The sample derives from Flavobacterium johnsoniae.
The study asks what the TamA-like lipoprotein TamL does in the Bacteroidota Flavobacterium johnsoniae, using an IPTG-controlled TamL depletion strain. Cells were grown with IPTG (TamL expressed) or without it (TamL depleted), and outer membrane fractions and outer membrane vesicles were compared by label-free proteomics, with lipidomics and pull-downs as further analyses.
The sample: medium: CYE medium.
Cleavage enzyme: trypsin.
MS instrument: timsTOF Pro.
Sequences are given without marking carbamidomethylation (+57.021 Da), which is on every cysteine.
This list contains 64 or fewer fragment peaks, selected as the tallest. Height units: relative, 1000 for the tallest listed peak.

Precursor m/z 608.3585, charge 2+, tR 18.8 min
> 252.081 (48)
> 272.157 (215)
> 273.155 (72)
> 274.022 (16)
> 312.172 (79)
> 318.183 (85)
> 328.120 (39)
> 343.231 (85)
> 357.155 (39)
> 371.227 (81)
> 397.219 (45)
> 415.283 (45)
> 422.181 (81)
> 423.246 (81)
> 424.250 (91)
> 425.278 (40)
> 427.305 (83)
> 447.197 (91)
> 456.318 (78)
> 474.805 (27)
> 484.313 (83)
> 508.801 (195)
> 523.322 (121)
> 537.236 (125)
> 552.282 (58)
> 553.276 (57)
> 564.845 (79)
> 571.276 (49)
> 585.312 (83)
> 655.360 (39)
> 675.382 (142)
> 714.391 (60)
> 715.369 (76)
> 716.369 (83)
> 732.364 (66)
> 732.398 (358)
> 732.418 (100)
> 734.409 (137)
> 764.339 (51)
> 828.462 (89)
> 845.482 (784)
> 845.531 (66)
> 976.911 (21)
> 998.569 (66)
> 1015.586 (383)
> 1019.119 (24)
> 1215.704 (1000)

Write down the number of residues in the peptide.
The peptide has 12 residues.

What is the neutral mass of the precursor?
M = (m/z − 1.00728) × 2 = 1214.702 Da.

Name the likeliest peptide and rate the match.
1. SIAVIGNNATKK, probability 99%

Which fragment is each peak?
272.157 → b3
343.231 → a4
371.227 → b4
423.246 → y8++
456.318 → a5
484.313 → b5
523.322 → b6-H2O
564.845 → y11++
675.382 → y6
714.391 → y7-H2O
715.369 → y7-NH3
732.398 → y7
828.462 → y8-NH3
845.482 → y8
998.569 → y10-NH3
1015.586 → y10
1215.704 → p

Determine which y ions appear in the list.
y6, y7, y8, y10 and y11.